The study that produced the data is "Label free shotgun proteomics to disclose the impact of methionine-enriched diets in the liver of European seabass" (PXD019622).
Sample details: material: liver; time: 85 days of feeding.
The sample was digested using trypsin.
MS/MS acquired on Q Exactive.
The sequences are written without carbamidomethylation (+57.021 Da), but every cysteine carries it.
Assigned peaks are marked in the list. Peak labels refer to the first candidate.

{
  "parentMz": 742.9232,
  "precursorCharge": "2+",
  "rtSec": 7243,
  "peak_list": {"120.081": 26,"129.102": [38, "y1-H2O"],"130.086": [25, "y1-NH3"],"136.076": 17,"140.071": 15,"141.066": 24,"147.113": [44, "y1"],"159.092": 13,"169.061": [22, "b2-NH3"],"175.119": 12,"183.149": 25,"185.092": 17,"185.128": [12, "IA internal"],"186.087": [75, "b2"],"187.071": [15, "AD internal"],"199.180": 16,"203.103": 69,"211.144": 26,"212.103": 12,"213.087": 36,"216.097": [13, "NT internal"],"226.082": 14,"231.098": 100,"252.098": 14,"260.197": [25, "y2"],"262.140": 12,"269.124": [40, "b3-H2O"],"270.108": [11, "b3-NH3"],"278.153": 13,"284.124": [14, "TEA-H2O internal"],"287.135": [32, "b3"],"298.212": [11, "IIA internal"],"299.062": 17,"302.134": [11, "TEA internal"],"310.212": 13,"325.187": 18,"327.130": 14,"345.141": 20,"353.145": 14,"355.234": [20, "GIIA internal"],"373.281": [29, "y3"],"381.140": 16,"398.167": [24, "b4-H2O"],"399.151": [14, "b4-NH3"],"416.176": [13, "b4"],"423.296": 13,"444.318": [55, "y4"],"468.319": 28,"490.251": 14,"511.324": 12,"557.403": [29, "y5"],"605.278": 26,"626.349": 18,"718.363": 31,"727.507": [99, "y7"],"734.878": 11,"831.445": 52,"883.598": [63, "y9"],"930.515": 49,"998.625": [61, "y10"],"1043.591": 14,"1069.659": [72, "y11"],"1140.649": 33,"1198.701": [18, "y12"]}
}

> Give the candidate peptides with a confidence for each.
1) ANTEADGVGIIALLK - 99%
Apparently also in the isolation window: TENPLVLIDEVDK, charge 2, m/z 742.90; its peaks: b2 231.098, y2 262.140, b3 345.141, y4 490.251, y5 605.278, y6 718.363, y7 831.445, y8 930.515, y9 1043.591, y10 1140.649